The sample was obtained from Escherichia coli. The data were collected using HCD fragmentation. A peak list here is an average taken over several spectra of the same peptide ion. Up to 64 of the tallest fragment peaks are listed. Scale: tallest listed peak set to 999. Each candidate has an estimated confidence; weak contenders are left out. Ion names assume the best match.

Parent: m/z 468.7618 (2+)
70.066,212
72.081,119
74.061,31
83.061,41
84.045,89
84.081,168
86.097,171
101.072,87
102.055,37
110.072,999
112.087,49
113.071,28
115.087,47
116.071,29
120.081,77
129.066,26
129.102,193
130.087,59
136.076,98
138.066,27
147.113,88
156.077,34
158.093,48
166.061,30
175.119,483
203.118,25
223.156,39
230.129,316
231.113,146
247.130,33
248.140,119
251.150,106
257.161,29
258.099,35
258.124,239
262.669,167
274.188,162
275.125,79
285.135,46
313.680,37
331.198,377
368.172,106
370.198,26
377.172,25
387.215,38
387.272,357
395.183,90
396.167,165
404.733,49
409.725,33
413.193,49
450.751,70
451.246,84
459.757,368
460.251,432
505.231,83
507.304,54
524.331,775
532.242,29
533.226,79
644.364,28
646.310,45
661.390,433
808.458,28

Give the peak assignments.
72.081 imm V | 84.045 imm Q-NH3 | 86.097 imm L/I | 101.072 a1 | 110.072 imm H | 112.087 imm R-NH3 | 120.081 imm F | 158.093 y1-NH3 | 175.119 y1 | 223.156 int HL-CO | 247.130 int HH-CO | 248.140 a2 | 251.150 int HL | 257.161 y2-NH3 | 258.124 b2-H2O | 262.669 y4 2+ | 274.188 y2 | 275.125 int HH | 285.135 int FH | 331.198 y5 2+ | 387.272 y3 | 395.183 b3-H2O | 396.167 b3-NH3 | 404.733 y6 2+ | 413.193 b3 | 459.757 precursor-H2O 2+ | 460.251 precursor-NH3 2+ | 507.304 y4-NH3 | 524.331 y4 | 532.242 b4-H2O | 533.226 b4-NH3 | 644.364 y5-NH3 | 646.310 b5-NH3 | 661.390 y5 | 808.458 y6

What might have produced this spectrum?
1. QFHHLVR (99%)

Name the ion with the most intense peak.
mz=110.072; ion=imm H; description=the immonium ion of histidine